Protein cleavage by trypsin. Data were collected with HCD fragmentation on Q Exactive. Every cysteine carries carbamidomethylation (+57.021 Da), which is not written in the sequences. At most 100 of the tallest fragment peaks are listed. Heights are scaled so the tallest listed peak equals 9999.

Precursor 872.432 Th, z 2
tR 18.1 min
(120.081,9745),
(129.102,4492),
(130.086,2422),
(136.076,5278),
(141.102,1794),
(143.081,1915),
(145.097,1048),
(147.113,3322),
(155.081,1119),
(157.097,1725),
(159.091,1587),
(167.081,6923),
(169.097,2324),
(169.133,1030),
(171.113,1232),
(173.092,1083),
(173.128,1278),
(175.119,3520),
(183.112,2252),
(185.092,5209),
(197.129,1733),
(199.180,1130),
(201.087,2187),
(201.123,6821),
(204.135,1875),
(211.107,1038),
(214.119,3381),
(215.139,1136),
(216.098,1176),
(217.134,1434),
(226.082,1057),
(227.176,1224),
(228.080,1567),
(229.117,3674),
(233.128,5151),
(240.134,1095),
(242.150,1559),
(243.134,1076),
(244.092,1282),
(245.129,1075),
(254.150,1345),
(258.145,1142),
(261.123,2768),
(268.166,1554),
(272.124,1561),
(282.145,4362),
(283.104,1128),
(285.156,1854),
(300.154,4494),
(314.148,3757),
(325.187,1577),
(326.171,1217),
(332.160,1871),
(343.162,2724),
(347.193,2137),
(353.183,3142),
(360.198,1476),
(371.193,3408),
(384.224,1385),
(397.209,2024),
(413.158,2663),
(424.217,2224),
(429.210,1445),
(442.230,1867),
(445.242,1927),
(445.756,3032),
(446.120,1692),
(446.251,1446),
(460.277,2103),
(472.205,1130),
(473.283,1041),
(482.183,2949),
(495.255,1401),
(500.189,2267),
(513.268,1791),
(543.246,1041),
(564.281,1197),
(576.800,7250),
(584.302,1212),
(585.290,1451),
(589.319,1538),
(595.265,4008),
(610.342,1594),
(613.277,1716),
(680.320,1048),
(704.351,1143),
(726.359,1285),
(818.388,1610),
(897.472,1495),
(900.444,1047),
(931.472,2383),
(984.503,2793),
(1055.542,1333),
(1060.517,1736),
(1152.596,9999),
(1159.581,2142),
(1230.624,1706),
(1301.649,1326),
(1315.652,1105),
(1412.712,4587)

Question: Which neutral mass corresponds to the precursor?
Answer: Subtract 1.00728 from the m/z and multiply the result by 2: 1742.849 Da.

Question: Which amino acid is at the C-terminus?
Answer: R, arginine.

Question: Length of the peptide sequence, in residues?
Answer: Number of residues: 16.

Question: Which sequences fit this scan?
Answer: PSFPYPASGMVHLANR [high, 99%]

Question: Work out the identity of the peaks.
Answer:
y11	1152.596
imm. F	120.081
y11(2+)	576.800
b2-18	167.081
imm. Y	136.076
b2	185.092
y13	1412.712
b3-18	314.148
y1	175.119
y9	984.503
b3	332.160
a2	157.097
y5	610.342
y8	897.472
y3	360.198
b4	429.210
y10	1055.542
int(ASG)	216.098
y12	1315.652
y4	473.283